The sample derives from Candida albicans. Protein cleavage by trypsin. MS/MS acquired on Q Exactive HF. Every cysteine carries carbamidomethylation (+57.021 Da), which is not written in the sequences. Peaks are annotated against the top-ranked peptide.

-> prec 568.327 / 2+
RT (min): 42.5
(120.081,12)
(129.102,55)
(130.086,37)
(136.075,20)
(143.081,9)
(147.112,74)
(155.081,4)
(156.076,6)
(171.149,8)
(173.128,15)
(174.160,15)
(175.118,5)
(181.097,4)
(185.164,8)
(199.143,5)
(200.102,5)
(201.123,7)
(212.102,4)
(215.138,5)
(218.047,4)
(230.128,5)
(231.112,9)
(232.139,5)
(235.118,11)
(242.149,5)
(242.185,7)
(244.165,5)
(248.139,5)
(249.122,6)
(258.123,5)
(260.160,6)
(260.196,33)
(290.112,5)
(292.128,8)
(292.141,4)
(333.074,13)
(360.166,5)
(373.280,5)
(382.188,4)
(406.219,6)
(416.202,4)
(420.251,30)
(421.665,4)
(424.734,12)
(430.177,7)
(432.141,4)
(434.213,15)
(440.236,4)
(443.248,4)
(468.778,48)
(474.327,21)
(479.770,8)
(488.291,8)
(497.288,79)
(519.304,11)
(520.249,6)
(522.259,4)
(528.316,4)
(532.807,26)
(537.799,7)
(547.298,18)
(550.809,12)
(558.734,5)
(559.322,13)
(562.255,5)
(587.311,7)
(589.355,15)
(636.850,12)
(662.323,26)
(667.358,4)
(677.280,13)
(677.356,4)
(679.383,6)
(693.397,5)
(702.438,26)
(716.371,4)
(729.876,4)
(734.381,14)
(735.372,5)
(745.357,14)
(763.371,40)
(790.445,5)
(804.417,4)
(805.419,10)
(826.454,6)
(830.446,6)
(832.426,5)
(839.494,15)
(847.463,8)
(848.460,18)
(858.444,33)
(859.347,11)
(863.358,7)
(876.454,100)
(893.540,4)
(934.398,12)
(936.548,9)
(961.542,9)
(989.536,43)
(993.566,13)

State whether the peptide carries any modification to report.
The answer is no.

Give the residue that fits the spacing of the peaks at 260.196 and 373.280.
A residue mass of 113.084, that of leucine or isoleucine (L/I), matches the observed gap of 113.084.

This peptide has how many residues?
Residues: 11.

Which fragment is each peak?
147.112 (y1 +K), 260.196 (y2 +I), 373.280 (y3 +L), 474.327 (y4 +T), 589.355 (y5 +D), 702.438 (y6 +I), 839.494 (y7 +H), 420.251 (y7^2), 936.548 (y8 +P), 468.778 (y8^2), 993.566 (y9 +G), 497.288 (y9^2), 532.807 (y10^2 +A), 143.081 (b2 +AA), 200.102 (b3 +G), 434.213 (b5 +PH), 547.298 (b6 +I), 662.323 (b7 +D), 763.371 (b8 +T), 382.188 (b8^2), 876.454 (b9 +L), 989.536 (b10 +I), 129.102 (y1-H2O), 130.086 (y1-NH3), 242.185 (y2-H2O), 416.202 (b5-H2O), 745.357 (b8-H2O), 858.444 (b9-H2O), 406.219 (a5), 519.304 (a6), 735.372 (a8), 848.460 (a9), 961.542 (a10), 559.322 (parent-H2O^2), 155.081 (internal GP), 215.138 (internal TL), 235.118 (internal PH), 292.141 (internal GPH), 443.248 (internal IDTL), 677.356 (internal PHIDTL)

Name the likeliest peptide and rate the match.
AAGPHIDTLIK
P(correct): 0.99

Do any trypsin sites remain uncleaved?
Count: 0.

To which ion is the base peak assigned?
The peak at m/z 876.454 is the ion b9, which here means the first 9 residues (AAGPHIDTL), charge 1+.

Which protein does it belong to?
Reticulon-like protein (CAALFM_C404800WA, A0A1D8PM53), residues 232 to 242.

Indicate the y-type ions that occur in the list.
y1, y2, y3, y4, y5, y6, y7, y8, y9 and y10.